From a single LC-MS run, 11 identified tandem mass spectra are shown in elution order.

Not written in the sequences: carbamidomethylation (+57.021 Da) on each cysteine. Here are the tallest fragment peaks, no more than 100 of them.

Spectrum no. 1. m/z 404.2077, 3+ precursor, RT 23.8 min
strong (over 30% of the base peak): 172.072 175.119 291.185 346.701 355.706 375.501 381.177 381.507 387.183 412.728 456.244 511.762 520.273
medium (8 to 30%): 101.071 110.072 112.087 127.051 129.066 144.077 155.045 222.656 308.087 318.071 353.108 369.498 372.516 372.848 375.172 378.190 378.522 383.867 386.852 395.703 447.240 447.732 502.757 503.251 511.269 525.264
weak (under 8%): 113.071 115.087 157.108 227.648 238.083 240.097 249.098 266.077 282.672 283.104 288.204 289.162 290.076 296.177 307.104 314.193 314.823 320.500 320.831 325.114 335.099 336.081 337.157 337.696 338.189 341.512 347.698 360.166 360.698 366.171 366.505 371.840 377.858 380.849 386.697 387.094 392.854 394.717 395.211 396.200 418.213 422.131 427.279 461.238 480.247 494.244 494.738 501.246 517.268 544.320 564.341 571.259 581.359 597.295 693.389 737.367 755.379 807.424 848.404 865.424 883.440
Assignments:
175.119	y1 +R
222.656	y3^2 +LR
581.359	y4 +H
291.185	y4^2
355.706	y5^2 +E
412.728	y6^2 +N
456.244	y7^2 +S
520.273	y8^2 +Q
172.072	b1 +(carb)-Q
157.108	y1-H2O
314.193	y2-NH3
427.279	y3-NH3
564.341	y4-NH3
282.672	y4-NH3^2
346.701	y5-H2O^2
807.424	y6-NH3
447.240	y7-H2O^2
447.732	y7-NH3^2
511.269	y8-H2O^2
511.762	y8-NH3^2
283.104	b2-NH3
144.077	a1
101.071	imm. Q
110.072	imm. H
112.087	imm. R-NH3
Matches:
  (carb)-QQSNEHLRR (firm)
Mods: carbamylation on the N-terminus
Formula: C47H79N21O17
Theoretical neutral mass: 1209.5963 Da
Precursor error: +4.1 ppm
Neutral mass: 1209.601 Da
Stretches of unproven order: L7-R8

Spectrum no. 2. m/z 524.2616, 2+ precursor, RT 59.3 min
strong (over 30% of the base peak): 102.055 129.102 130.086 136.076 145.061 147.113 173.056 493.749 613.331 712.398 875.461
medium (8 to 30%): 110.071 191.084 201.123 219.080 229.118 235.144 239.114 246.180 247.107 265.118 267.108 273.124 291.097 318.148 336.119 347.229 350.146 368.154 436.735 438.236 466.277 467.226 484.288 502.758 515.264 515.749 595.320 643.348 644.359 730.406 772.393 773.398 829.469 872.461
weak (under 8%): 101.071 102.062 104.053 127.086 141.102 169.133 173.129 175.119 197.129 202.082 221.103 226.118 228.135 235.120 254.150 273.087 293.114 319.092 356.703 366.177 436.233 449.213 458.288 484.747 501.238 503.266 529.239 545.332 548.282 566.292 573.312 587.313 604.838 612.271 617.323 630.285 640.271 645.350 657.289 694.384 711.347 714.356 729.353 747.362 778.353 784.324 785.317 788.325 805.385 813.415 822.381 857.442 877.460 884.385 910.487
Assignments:
147.113	y1 +K
246.180	y2 +V
347.229	y3 +T
484.288	y4 +H
613.331	y5 +E
712.398	y6 +V
356.703	y6^2
875.461	y7 +Y
438.236	y7^2
173.056	b1 +(carb)-E
336.119	b2 +Y
129.102	y1-H2O
130.086	y1-NH3
466.277	y4-H2O
595.320	y5-H2O
694.384	y6-H2O
784.324	b6-H2O
145.061	a1
515.749	prec-NH3^2
173.129	internal TV-CO
201.123	internal TV
221.103	internal HT-H2O
229.118	internal VE
239.114	internal HT
267.108	internal EH
350.146	internal EHT-H2O
366.177	internal VEH
368.154	internal EHT
467.226	internal VEHT
529.239	internal YVEH
102.055	imm. E
110.071	imm. H
136.076	imm. Y
Matches:
  (carb)-EYVEHTVK (firm)
Mods: carbamylation on the N-terminus
Formula: C46H70N12O16
Theoretical neutral mass: 1046.5033 Da
Precursor error: +5.1 ppm
Neutral mass: 1046.509 Da
Stretches of unproven order: none

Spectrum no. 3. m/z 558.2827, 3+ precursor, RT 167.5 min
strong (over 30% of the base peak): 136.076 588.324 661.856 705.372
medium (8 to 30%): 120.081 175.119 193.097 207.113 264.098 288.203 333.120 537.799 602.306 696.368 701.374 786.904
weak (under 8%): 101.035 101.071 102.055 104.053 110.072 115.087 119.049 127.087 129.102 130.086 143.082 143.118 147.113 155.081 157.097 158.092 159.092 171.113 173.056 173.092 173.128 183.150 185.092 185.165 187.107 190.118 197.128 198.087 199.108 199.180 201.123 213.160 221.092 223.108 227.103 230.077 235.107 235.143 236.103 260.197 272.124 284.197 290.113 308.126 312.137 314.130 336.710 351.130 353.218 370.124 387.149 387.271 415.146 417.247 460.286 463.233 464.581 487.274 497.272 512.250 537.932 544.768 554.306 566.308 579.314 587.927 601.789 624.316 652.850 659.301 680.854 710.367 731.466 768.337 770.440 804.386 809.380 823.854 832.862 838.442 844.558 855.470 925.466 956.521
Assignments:
175.119	y1 +R
387.271	y3 +IV
336.710	y5^2 +RE
487.274	y8^2 +TAE
537.799	y9^2 +T
588.324	y10^2 +T
661.856	y11^2 +F
705.372	y12^2 +S
786.904	y13^2 +Y
101.035	b1 +(carb)-G
264.098	b2 +Y
351.130	b3 +S
158.092	y1-NH3
855.470	y7-NH3
956.521	y8-NH3
579.314	y10-H2O^2
652.850	y11-H2O^2
696.368	y12-H2O^2
333.120	b3-H2O
236.103	a2
155.081	internal TA-H2O
173.092	internal TA
185.165	internal IV-CO
207.113	internal SF-CO
213.160	internal IV
235.107	internal SF
102.055	imm. E
120.081	imm. F
136.076	imm. Y
Matches:
  (carb)-GYSFTTTAEREIVR (firm)
Mods: carbamylation on the N-terminus
Formula: C72H113N21O25
Theoretical neutral mass: 1671.8216 Da
Precursor error: +2.8 ppm
Neutral mass: 1671.826 Da
Stretches of unproven order: T7-E9, R10-E11, I12-V13

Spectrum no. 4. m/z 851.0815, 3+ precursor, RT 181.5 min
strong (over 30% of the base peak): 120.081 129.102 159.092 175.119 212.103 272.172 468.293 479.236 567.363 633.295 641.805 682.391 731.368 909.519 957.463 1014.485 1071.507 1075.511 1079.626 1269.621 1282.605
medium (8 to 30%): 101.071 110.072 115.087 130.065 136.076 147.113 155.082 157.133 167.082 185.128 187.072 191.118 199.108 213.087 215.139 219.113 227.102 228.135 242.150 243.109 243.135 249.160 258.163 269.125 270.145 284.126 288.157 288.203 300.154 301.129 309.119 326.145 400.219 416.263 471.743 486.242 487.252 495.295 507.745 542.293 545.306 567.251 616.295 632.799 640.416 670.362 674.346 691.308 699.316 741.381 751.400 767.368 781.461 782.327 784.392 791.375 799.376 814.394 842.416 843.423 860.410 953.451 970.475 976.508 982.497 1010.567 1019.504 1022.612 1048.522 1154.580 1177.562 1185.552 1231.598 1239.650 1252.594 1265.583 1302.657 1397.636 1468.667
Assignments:
175.119	y1 +R
288.203	y2 +I
416.263	y3 +Q
545.306	y4 +E
674.346	y5 +E
731.368	y6 +G
860.410	y7 +E
957.463	y8 +P
479.236	y8^2
1014.485	y9 +G
507.745	y9^2
1071.507	y10 +G
1185.552	y11 +N
1282.605	y12 +P
641.805	y12^2
1397.636	y13 +D
699.316	y13^2
1468.667	y14 +A
791.375	y15^2 +L
400.219	b3 +(carb)-KID
542.293	b5 +AA
784.392	b7 +QN
970.475	b8 +W
1269.621	b11 +LAD
1265.583	y12-NH3
632.799	y12-H2O^2
633.295	y12-NH3^2
767.368	b7-NH3
953.451	b8-NH3
1252.594	b11-NH3
155.082	internal GP
157.133	internal LA-CO
185.128	internal LA
187.072	internal DA
199.108	internal PE-CO
212.103	internal PN
213.087	internal DP
227.102	internal PE
242.150	internal QI
243.109	internal QN
269.125	internal PNG
284.126	internal ADP
300.154	internal IDA
301.129	internal NW
326.145	internal PNGG
101.071	imm. Q
159.092	imm. W
Matches:
  (carb)-KIDAAQNWLADPNGGPEGEEQIR (firm)
Mods: carbamylation on the N-terminus
Formula: C108H167N33O39
Theoretical neutral mass: 2550.2099 Da
Precursor error: +5.0 ppm
Neutral mass: 2550.223 Da
Stretches of unproven order: K1-D3, Q6-N7

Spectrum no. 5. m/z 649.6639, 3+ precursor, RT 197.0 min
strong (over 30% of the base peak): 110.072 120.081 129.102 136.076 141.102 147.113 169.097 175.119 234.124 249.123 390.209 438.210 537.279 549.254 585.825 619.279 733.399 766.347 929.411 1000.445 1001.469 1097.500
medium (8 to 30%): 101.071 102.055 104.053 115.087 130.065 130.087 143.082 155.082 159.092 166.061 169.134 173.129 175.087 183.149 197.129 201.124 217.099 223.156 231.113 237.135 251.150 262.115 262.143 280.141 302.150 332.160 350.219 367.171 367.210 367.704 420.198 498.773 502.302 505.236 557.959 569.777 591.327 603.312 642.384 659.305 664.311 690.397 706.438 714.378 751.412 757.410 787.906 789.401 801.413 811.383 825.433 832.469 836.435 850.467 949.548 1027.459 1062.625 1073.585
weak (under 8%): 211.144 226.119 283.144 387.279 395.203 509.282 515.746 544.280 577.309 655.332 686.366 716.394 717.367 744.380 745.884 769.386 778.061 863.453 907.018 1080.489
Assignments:
175.119	y1 +R
390.209	y3 +SQ
505.236	y4 +D
619.279	y5 +N
766.347	y6 +F
929.411	y7 +Y
1000.445	y8 +A
1097.500	y9 +P
549.254	y9^2
143.082	b1 +(carb)-V
280.141	b2 +H
367.171	b3 +S
438.210	b4 +A
537.279	b5 +V
751.412	b7 +IT
175.087	b3-H2O^2
420.198	b4-H2O
733.399	b7-H2O
832.469	b8-H2O
115.087	a1
509.282	a5
141.102	internal PA-CO
169.097	internal PA
169.134	internal VP-CO
173.129	internal TV-CO
197.129	internal VP
201.124	internal TV
332.160	internal PAY
395.203	internal HSAV
101.071	imm. Q
110.072	imm. H
120.081	imm. F
136.076	imm. Y
Matches:
  (carb)-VHSAVITVPAYFNDSQR (firm)
Mods: carbamylation on the N-terminus
Formula: C86H131N25O27
Theoretical neutral mass: 1945.9646 Da
Precursor error: +2.7 ppm
Neutral mass: 1945.970 Da
Stretches of unproven order: I6-T7, S15-Q16

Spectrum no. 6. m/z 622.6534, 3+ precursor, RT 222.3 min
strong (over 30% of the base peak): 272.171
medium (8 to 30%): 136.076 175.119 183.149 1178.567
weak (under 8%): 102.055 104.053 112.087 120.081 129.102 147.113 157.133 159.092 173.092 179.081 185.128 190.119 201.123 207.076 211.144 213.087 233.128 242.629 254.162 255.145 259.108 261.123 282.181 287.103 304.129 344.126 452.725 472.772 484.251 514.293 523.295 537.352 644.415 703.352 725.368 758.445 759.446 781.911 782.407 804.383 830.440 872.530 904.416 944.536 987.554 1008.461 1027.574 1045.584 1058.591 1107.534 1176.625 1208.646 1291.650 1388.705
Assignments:
175.119	y1 +R
272.171	y2 +P
484.251	y4 +PD
242.629	y4^2
725.368	y12^2
781.911	y13^2 +L
830.440	y14^2 +P
207.076	b1 +(carb)-Y
304.129	b2 +P
254.162	y2-H2O
255.145	y2-NH3
1008.461	y8-H2O
179.081	a1
157.133	internal LA-CO
183.149	internal PL-CO
185.128	internal LA
211.144	internal PL
213.087	internal PD
282.181	internal PLA
344.126	internal MPD
537.352	internal PLAVR
104.053	imm. M
112.087	imm. R-NH3
120.081	imm. F
136.076	imm. Y
782.407	y13^2 iso1
Matches:
  (carb)-YPLAVRPFYTMPDPR (firm)
Mods: carbamylation on the N-terminus
Formula: C87H128N22O22S
Theoretical neutral mass: 1864.9294 Da
Precursor error: +4.8 ppm
Neutral mass: 1864.938 Da
Stretches of unproven order: A4-M11, P12-D13

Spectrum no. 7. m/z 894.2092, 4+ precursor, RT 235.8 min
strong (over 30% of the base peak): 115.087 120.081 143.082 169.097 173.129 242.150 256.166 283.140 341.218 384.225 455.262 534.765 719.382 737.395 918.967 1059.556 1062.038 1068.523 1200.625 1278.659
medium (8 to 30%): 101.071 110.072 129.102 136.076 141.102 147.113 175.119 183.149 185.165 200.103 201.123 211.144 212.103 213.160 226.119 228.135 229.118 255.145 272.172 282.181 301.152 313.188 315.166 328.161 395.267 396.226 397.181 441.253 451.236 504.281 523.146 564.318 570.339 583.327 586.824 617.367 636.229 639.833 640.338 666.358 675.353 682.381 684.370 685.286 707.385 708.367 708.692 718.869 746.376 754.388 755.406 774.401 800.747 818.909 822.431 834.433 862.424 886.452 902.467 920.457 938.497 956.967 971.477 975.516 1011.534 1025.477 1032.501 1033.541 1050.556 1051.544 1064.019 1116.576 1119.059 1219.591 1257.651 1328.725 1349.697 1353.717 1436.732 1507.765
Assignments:
175.119	y1 +R
272.172	y2 +P
719.382	y6
971.477	y8 +HD
1068.523	y9 +P
534.765	y9^2
1278.659	y11 +PI
639.833	y11^2
1349.697	y12 +A
675.353	y12^2
1436.732	y13 +S
718.869	y13^2
1507.765	y14 +A
754.388	y14^2
818.909	y15^2 +E
862.424	y16^2 +S
918.967	y17^2 +L
975.516	y18^2 +I
1059.556	y20^2 +PA
1116.576	y21^2 +N
1200.625	y23^2 +PA
800.747	y23^3
1257.651	y24^2 +N
143.082	b1 +(carb)-V
256.166	b2 +I
384.225	b3 +Q
455.262	b4 +A
684.370	b6 +QT
755.406	b7 +A
902.467	b8 +F
255.145	y2-NH3
1050.556	y20-H2O^2
666.358	b6-H2O
737.395	b7-H2O
115.087	a1
141.102	internal PA-CO
169.097	internal PA
173.129	internal LS-CO
183.149	internal PI-CO
200.103	internal QA
201.123	internal LS
211.144	internal PI
212.103	internal NP
228.135	internal NL
242.150	internal IQ
282.181	internal PAI
283.140	internal ANP
301.152	internal AQT
313.188	internal IQA
328.161	internal QAQ
395.267	internal PAIL
396.226	internal NPAI
397.181	internal NPAN
564.318	internal PANPAI
101.071	imm. Q
110.072	imm. H
120.081	imm. F
136.076	imm. Y
640.338	y11^2 iso1
Matches:
  (carb)-VIQAQTAFSANPANPAILSEASAPIPHDGNLYPR (firm)
Mods: carbamylation on the N-terminus
Formula: C158H245N45O50
Theoretical neutral mass: 3572.8012 Da
Precursor error: +1.8 ppm
Neutral mass: 3572.808 Da
Stretches of unproven order: Q5-T6, S9-A10, P12-A13, P15-A16, P24-I25, H27-D28, G29-Y32

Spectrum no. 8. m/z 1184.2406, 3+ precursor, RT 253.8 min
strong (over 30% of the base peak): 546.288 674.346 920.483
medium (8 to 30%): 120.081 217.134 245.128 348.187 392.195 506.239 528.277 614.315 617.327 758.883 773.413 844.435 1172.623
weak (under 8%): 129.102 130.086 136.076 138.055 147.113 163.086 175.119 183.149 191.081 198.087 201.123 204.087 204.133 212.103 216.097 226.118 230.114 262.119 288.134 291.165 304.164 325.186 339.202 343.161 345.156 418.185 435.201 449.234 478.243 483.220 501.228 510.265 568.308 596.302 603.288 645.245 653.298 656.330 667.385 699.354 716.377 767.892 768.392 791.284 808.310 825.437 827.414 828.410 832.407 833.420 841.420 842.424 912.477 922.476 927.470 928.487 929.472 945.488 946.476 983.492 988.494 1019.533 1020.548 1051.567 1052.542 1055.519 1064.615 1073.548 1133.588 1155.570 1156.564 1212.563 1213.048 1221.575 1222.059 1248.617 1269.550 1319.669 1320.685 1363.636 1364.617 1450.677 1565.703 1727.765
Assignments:
147.113	y1 +K
204.133	y2 +G
291.165	y3 +S
348.187	y4 +G
449.234	y5 +T
546.288	y6 +P
617.327	y7 +A
674.346	y8 +G
773.413	y9 +V
920.483	y10 +F
1133.588	y12 +NV
1248.617	y13 +D
1363.636	y14 +D
1450.677	y15 +S
1727.765	y17 +YN
191.081	b1 +(carb)-F
288.134	b2 +P
435.201	b3 +F
129.102	y1-H2O
130.086	y1-NH3
528.277	y6-H2O
656.330	y8-H2O
163.086	a1
198.087	internal NT-H2O
201.123	internal TV
212.103	internal NP
216.097	internal NT
217.134	internal PF-CO
226.118	internal GAP
230.114	internal QT
245.128	internal PF
262.119	internal FN
304.164	internal FVG
325.186	internal NPI
339.202	internal PIQ
343.161	internal PTGS
392.195	internal PFF
506.239	internal PFFN
568.308	internal PIQTQ
603.288	internal PFFNP
716.377	internal PFFNPI
120.081	imm. F
136.076	imm. Y
Matches:
  (carb)-FPFFNPIQTQVFNTVYNSDDNVFVGAPTGSGK (firm)
Mods: carbamylation on the N-terminus
Formula: C163H232N40O50
Theoretical neutral mass: 3549.6841 Da
Precursor error: +4.5 ppm
Neutral mass: 3549.700 Da
Stretches of unproven order: F4-V15, Y16-N17, N21-V22

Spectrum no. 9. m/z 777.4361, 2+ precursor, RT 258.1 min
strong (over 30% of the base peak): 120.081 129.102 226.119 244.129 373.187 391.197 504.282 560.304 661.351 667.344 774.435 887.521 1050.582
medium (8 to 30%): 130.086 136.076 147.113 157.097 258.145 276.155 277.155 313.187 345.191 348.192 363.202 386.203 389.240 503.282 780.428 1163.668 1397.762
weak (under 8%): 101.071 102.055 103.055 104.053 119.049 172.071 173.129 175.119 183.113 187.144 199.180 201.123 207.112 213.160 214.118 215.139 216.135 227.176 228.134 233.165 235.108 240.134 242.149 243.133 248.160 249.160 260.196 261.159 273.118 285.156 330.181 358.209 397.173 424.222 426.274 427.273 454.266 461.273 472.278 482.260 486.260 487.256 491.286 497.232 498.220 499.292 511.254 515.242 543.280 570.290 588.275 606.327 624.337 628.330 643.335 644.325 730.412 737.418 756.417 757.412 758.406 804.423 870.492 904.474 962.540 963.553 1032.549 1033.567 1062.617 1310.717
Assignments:
147.113	y1 +K
276.155	y2 +E
389.240	y3 +L
503.282	y4 +N
560.304	y5 +G
661.351	y6 +T
774.435	y7 +I
887.521	y8 +L
1050.582	y9 +Y
1163.668	y10 +L
1397.762	y12 +SF
157.097	b1 +(carb)-L
244.129	b2 +S
391.197	b3 +F
504.282	b4 +L
667.344	b5 +Y
780.428	b6 +L
130.086	y1-NH3
258.145	y2-H2O
486.260	y4-NH3
543.280	y5-NH3
643.335	y6-H2O
644.325	y6-NH3
756.417	y7-H2O
757.412	y7-NH3
870.492	y8-NH3
226.119	b2-H2O
373.187	b3-H2O
1033.567	b9-H2O
129.102	a1
216.135	a2
363.202	a3
172.071	internal GN
187.144	internal IT-CO
199.180	internal LI-CO
207.112	internal SF-CO
215.139	internal IT
227.176	internal LI
228.134	internal NL
233.165	internal FL-CO
235.108	internal SF
243.133	internal LE
249.160	internal LY-CO
261.159	internal FL
273.118	internal TGN
277.155	internal LY
285.156	internal GNL
330.181	internal SFL-H2O
348.192	internal SFL
386.203	internal ITGN
424.222	internal FLY
491.286	internal YLIT
511.254	internal SFLY
102.055	imm. E
120.081	imm. F
136.076	imm. Y
Matches:
  (carb)-LSFLYLITGNLEK (firm)
Mods: carbamylation on the N-terminus
Formula: C73H116N16O21
Theoretical neutral mass: 1552.8501 Da
Precursor error: +4.9 ppm
Neutral mass: 1552.858 Da
Stretches of unproven order: none

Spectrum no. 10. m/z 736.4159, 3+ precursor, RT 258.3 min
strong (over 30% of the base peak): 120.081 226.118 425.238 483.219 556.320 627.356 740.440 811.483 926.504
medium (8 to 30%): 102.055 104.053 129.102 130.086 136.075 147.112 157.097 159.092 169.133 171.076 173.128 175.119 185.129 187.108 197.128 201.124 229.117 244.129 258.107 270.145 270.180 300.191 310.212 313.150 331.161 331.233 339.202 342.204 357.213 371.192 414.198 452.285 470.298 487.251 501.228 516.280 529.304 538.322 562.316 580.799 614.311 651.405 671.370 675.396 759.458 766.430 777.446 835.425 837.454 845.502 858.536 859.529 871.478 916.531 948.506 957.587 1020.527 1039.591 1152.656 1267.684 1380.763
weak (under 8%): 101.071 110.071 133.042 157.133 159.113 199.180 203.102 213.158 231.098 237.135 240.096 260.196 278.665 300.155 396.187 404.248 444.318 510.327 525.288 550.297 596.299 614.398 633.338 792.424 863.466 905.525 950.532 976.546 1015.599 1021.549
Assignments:
175.119	y1 +R
556.320	y5
278.665	y5^2
627.356	y6 +A
740.440	y7 +I
811.483	y8 +A
926.504	y9 +D
1039.591	y10 +I
1152.656	y11 +L
1267.684	y12 +D
1380.763	y13 +L
845.502	y16^2 +LPV
270.145	y5-NH3^2
102.055	a1
300.155	internal IDA
310.212	internal LPV
342.204	internal LDL
371.192	internal DAIA
425.238	internal PVLD
538.322	internal PVLDL
651.405	internal PVLDLI
Matches:
  (ac)-SISTSLPVLDLIDAIAPNAVR (firm)
Mods: acetylation on the N-terminus
Formula: C98H167N25O32
Theoretical neutral mass: 2206.2209 Da
Precursor error: +2.3 ppm
Neutral mass: 2206.226 Da
Stretches of unproven order: S1-S5, L6-V8, P17-V20

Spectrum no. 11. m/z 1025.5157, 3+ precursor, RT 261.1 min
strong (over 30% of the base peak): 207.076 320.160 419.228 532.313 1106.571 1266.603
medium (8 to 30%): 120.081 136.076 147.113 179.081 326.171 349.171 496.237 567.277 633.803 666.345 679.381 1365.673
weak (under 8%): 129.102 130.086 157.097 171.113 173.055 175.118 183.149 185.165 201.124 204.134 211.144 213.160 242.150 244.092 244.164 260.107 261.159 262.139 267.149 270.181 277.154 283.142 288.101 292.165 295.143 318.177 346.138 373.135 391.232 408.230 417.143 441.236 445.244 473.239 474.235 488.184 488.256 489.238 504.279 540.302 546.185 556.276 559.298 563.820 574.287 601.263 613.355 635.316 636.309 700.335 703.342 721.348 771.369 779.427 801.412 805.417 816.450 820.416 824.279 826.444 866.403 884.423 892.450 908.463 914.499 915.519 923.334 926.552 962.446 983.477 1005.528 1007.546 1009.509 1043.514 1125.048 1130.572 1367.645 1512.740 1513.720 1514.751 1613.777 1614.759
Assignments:
147.113	y1 +K
262.139	y2 +D
349.171	y3 +S
496.237	y4 +F
567.277	y5 +A
666.345	y6 +V
779.427	y7 +I
908.463	y8 +E
1009.509	y9 +T
1106.571	y10 +P
1266.603	y11 +C
633.803	y11^2
1365.673	y12 +V
1512.740	y13 +F
1613.777	y14 +T
1043.514	y18^2
1125.048	y19^2 +Y
207.076	b1 +(carb)-Y
320.160	b2 +L
419.228	b3 +V
532.313	b4 +L
679.381	b5 +F
826.444	b6 +F
129.102	y1-H2O
130.086	y1-NH3
179.081	a1
292.165	a2
391.232	a3
171.113	internal VA
183.149	internal PL-CO
185.165	internal LV-CO
211.144	internal PL
213.160	internal LV
260.107	internal VC
261.159	internal LF
267.149	internal FF-CO
295.143	internal FF
326.171	internal PLD
408.230	internal LFF
441.236	internal PTEI
473.239	internal PLDF
488.184	internal CPTE
540.302	internal PTEIV
574.287	internal PLDFT
120.081	imm. F
136.076	imm. Y
Matches:
  (carb)-YLVLFFYPLDFTFVCPTEIVAFSDK (firm)
Mods: carbamylation on the N-terminus
Formula: C151H212N28O39S
Theoretical neutral mass: 3073.5187 Da
Precursor error: +2.1 ppm
Neutral mass: 3073.525 Da
Stretches of unproven order: P8-F11

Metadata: Derived from Homo sapiens. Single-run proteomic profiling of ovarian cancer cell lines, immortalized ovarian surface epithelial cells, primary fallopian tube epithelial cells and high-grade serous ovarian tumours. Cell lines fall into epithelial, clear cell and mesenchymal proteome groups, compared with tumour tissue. Sample conditions: material: cell line; strain: KURAMOCHI. Peptides were generated by digestion with trypsin. Note that fragmentation was by HCD.